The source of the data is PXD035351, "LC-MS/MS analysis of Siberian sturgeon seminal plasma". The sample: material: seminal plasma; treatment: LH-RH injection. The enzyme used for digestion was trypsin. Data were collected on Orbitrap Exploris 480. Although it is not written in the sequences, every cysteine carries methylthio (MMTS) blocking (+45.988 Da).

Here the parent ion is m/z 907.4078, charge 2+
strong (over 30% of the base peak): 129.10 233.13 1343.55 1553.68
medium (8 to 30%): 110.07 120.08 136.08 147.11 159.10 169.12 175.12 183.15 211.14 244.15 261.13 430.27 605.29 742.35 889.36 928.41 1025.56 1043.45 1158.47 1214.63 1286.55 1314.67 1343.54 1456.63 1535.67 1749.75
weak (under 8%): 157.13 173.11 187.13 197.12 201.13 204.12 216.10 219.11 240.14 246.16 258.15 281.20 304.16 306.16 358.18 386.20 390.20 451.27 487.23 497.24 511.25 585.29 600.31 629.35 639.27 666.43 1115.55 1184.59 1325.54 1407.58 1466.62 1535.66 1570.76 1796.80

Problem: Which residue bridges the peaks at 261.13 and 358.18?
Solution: Peak-to-peak difference 97.05; matches proline (P), residue mass 97.05.

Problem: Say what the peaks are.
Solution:
147.11,y1
390.20,y3
605.29,y5
742.35,y6
928.41,y8
1043.45,y9
1158.47,y10
1343.55,y13
1456.63,y14
1553.68,y15
261.13,b2
358.18,b3
129.10,y1-H2O
258.15,y2-H2O
1325.54,y13-H2O
1535.67,y15-H2O
1407.58,b14-NH3
233.13,a2
216.10,int SQ
511.25,int PIGGAD
110.07,imm H

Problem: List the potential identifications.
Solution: M[+15.9949]LPIGGADDGEHSQNEK (high, 99%)